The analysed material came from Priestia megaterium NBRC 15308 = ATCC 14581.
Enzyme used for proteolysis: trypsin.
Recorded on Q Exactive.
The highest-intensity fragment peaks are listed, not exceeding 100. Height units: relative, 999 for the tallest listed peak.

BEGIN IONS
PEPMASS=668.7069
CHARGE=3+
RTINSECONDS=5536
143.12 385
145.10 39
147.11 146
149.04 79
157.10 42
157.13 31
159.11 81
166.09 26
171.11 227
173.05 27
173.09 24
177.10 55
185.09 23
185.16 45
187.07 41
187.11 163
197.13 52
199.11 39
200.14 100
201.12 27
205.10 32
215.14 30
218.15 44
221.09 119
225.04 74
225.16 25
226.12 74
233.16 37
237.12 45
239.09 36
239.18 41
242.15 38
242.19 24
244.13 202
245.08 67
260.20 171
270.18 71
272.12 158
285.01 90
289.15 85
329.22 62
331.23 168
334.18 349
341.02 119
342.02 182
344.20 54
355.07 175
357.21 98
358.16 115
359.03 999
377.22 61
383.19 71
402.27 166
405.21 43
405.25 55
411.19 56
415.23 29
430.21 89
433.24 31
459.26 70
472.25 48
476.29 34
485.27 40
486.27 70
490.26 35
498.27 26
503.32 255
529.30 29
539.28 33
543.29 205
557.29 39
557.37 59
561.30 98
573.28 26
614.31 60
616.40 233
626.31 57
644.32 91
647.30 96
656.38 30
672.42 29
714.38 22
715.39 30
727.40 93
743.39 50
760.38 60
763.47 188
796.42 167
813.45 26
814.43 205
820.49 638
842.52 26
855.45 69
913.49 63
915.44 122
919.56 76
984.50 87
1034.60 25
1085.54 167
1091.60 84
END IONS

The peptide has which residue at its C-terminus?
Lysine [K].

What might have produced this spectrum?
AVAKDELSVGDVGFLTAAIK, probability 0.99

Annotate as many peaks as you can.
820.49 [y8+]; 143.12 [a2+]; 503.32 [y5+]; 616.40 [y6+]; 171.11 [b2+]; 814.43 [b8+]; 244.13 [internal SVG]; 763.47 [y7+]; 260.20 [y2+]; 331.23 [y3+]; 796.42 [b8-H2O+]; 1085.54 [b11+]; 402.27 [y4+]; 272.12 [internal VGD]; 147.11 [y1+]; 358.16 [internal DEL]; 357.21 [internal LSVG]; 727.40 [b7+]; 1091.60 [y11+]; 919.56 [y9+]; 226.12 [internal SVG-H2O]; 913.49 [b9+]; 614.31 [b6+]; 485.27 [b5+]; 242.15 [b3+]; 433.24 [internal FLTA]; 1034.60 [y10+]; 242.19 [y2-H2O+]
Probably co-isolated: EIRDILDEYVIGQEDAK, 3+, precursor 669.34. Ions: 218.15 [y2+]; 647.30 [y6+]; 760.38 [y7+]; 855.45 [b7+]; 984.50 [b8+]